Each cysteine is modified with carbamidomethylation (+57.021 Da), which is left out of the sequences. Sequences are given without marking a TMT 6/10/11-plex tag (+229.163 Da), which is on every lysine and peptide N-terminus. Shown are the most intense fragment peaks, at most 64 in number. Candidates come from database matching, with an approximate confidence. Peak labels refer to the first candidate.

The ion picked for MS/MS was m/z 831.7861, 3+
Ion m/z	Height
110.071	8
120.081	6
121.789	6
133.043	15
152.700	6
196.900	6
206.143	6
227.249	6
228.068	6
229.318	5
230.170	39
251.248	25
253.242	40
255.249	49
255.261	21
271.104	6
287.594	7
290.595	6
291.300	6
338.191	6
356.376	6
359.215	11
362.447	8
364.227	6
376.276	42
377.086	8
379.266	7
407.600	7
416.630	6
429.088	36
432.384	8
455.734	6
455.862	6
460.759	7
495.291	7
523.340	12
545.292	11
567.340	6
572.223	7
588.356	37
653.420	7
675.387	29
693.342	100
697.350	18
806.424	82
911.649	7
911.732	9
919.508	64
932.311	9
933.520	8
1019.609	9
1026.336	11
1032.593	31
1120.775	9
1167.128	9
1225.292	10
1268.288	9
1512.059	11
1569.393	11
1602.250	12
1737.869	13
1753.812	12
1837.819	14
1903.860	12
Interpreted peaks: 376.28 = y1 +K | 588.36 = y3 +PD | 675.39 = y4 +S | 693.34 = b4 | 806.42 = b5 +I | 919.51 = b6 +I | 1032.59 = b7 +I | 120.08 = imm(F) | 133.04 = imm(C(cam)) | 230.17 = cleaved tag
Best match: NSFDIIISNCVVNLSPDK
How sure: high, 90%
Modifications: only the fixed ones; Calculated mass: 2492.3351 Da; Matched intensity: 43%; Bond coverage: 7 of 17; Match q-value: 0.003

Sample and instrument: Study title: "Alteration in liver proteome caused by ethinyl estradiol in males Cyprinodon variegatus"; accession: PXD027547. This one is from Cyprinodon variegatus. Sample details: run type: fraction series; material: liver; sex: male; TMT mix: 5 ethinyl estradiol 100 ng/L pools and 5 solvent control (DMSO) pools; time: 7 days exposure. Protein cleavage by trypsin. These spectra were measured on LTQ Orbitrap Elite.